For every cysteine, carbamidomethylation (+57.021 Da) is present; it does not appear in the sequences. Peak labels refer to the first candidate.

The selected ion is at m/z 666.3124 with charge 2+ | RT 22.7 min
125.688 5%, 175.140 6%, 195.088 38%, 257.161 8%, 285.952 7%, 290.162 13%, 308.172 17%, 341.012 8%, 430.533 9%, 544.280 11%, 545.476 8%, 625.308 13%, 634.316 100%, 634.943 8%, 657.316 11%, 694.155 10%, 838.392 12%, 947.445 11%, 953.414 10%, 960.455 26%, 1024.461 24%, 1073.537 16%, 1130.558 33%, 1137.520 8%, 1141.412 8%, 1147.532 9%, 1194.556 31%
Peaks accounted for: 544.28 (y5), 838.39 (y7 +M[Oxidation]F), 953.41 (y8 +D), 1024.46 (y9 +A), 1137.52 (y10 +I), 1194.56 (y11 +G), 195.09 (b2 +HG), 308.17 (b3 +I), 960.46 (y9-CH4SO), 1073.54 (y10-CH4SO), 1130.56 (y11-CH4SO), 290.16 (b3-H2O), 634.32 (parent-CH4SO^2+), 657.32 (parent-H2O^2+)
Best hit: HGIADM[Oxidation]FGPQSR
Confidence: 99%
Mods: oxidation on M6
Cleavages seen: 6 of 11
Protein: Pyruvate dehydrogenase E1 component (aceE, A0A0D8FY29)
Residues whose order the peaks leave open: M6-F7, G8-R12

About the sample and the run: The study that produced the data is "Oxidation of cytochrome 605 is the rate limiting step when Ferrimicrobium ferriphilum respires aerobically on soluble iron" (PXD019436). The sample was prepared from Ferrimicrobium acidiphilum DSM 19497. Sample conditions: strain: DSM 19497; material: cells. Protein cleavage by trypsin. For these measurements the instrument was Orbitrap Fusion and fragmentation was done by HCD.